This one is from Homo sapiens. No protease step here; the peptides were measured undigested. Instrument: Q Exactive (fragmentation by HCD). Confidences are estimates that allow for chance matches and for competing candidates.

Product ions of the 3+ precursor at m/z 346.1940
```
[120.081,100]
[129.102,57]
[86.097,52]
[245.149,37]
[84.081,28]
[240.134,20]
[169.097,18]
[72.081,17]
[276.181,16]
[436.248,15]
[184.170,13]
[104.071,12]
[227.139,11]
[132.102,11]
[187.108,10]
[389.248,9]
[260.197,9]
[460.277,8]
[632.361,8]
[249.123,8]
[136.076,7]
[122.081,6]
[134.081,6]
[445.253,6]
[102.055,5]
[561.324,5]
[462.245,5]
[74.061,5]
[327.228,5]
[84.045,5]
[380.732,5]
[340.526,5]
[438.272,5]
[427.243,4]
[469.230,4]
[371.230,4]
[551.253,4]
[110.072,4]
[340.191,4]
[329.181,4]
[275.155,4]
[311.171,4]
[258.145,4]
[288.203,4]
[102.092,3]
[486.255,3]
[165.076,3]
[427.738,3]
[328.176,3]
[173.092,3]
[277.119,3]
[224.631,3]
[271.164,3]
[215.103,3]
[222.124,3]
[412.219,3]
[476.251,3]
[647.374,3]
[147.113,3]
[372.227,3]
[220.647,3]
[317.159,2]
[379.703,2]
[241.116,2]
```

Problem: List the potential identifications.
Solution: FEKATAEKI, 0.99

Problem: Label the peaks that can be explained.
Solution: 74.06 = imm. T, 84.05 = imm. E-H2O, 84.08 = imm. K-NH3, 86.10 = imm. L/I, 102.06 = imm. E, 120.08 = imm. F, 132.10 = y1, 249.12 = a2, 260.20 = y2, 277.12 = b2, 311.17 = internal EKA-H2O, 329.18 = internal EKA, 340.19 = parent-H2O^3+, 340.53 = parent-H2O^3+ M+1, 371.23 = y3-H2O, 372.23 = internal KATA, 380.73 = y7^2+, 436.25 = y8-H2O^2+, 445.25 = y8^2+, 460.28 = y4, 476.25 = b4, 561.32 = y5, 632.36 = y6